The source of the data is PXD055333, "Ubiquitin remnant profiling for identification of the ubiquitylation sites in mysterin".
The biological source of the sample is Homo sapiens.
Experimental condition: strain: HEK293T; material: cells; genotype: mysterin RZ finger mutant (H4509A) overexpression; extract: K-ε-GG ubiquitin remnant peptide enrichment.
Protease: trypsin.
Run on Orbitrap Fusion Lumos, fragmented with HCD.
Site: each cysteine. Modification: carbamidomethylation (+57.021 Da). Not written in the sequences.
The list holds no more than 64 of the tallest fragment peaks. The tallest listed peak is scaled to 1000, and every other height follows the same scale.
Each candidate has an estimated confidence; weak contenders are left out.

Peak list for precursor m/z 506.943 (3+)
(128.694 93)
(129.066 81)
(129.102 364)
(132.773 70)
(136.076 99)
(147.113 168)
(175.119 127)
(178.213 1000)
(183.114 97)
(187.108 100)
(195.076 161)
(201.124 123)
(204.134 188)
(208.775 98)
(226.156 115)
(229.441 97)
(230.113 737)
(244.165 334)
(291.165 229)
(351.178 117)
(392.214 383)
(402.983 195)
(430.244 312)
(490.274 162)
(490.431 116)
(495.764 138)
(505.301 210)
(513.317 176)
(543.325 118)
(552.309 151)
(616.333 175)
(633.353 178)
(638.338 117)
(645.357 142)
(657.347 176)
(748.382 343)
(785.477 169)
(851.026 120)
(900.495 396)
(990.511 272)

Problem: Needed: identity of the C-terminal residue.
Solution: Lysine, i.e. K.

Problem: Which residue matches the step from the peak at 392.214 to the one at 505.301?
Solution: Observed 113.087, residue mass 113.084, matched to leucine or isoleucine (L/I).

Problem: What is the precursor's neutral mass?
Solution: 1517.807 Da. Working: subtract the proton mass 1.00728 from the m/z, then multiply by 3.

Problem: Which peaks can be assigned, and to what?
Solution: 147.113 y1, 204.134 y2, 291.165 y3, 392.214 y4, 505.301 y5, 633.353 y6, 748.382 y7, 990.511 y8, 495.764 y8²⁺, 552.309 y9²⁺, 645.357 y11²⁺, 230.113 b2, 129.102 y1-H2O, 187.108 y2-NH3, 616.333 y6-NH3, 183.114 int. SL-H2O, 201.124 int. SL

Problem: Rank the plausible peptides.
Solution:
#1 TQVSLK[GG]DQITSGK 99%

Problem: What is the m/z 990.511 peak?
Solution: At m/z 990.511: y8, corresponding to the last 8 residues (KDQITSGK), charge 1+.

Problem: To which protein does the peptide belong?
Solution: Serine/threonine-protein kinase Chk2 (CHEK2, O96017), residues 432 to 444.

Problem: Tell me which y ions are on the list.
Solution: y1, y2, y3, y4, y5, y6, y7, y8, y9 and y11.